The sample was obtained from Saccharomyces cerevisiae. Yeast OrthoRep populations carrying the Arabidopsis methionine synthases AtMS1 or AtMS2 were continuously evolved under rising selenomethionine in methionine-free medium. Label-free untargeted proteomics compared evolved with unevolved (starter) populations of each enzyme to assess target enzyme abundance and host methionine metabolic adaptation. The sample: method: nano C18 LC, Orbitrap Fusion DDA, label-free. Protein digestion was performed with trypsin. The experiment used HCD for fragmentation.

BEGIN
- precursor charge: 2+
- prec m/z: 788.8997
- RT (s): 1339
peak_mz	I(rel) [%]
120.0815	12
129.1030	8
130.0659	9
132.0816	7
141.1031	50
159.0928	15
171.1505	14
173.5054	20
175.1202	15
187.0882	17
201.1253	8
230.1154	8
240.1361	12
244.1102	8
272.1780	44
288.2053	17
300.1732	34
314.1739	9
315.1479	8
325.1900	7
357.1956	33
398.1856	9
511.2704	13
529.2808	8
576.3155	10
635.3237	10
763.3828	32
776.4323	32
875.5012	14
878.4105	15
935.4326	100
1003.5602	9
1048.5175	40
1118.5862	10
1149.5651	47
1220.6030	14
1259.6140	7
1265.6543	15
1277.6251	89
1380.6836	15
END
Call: LWGATIGDQSMELR (0.99)
Mods: none; Elemental formula: C68H109N19O22S; Calculated mass: 1575.7715 Da; Error: +8.4 ppm; Share of listed intensity explained: 66%; Cleavages seen: 10 of 13; Protein: Glucan endo-1,3-beta-D-glucosidase 1 (DSE4, P53753); Neutral mass: 1575.785 Da; Order taken from the database: L1-W2, S10-E12
Assignments:
159.0928,immonium W
175.1202,y1
230.1154,int. GAT
244.1102,int. WG
272.1780,a2
288.2053,y2
300.1732,b2
315.1479,int. WGA
357.1956,b3
511.2704,b5-H2O
529.2808,b5
635.3237,y5
763.3828,y6
878.4105,y7
935.4326,y8
1048.5175,y9
1149.5651,y10
1220.6030,y11
1259.6140,y12-H2O
1277.6251,y12